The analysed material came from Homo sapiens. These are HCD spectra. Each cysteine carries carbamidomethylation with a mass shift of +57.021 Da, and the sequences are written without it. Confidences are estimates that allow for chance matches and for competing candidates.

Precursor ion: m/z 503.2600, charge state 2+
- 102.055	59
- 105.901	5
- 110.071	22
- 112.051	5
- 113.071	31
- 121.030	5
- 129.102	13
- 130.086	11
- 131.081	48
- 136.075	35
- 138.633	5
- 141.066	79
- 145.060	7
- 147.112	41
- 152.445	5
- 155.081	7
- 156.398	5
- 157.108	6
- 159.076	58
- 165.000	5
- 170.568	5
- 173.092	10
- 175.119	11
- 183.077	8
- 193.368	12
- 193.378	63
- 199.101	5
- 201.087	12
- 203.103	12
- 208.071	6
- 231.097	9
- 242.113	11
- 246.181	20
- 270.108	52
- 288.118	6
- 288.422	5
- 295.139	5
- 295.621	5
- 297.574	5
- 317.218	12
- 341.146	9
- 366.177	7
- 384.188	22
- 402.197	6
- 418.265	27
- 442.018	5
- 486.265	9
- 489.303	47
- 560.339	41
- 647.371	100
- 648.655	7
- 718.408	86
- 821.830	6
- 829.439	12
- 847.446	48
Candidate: GTEASAATAVK (0.90)
Modifications: none
Theoretical neutral mass: 1004.5138 Da
Precursor mass error: -8.3 ppm
Matched intensity: 71%
Cleavages seen: 9 of 10
Precursor neutral mass: 1004.505 Da
Order taken from the database: G1-T2
Marked peaks: 147.11 y1, 246.18 y2, 317.22 y3, 418.27 y4, 489.30 y5, 560.34 y6, 647.37 y7, 718.41 y8, 847.45 y9, 159.08 b2, 288.12 b3, 129.10 y1-H2O, 130.09 y1-NH3, 829.44 y9-H2O, 141.07 b2-H2O, 270.11 b3-H2O, 341.15 b4-H2O, 131.08 a2, 155.08 int(AT-H2O), 173.09 int(AT), 183.08 int(EA-H2O), 201.09 int(EA), 203.10 int(TE-CO), 231.10 int(TE), 102.06 Imm-E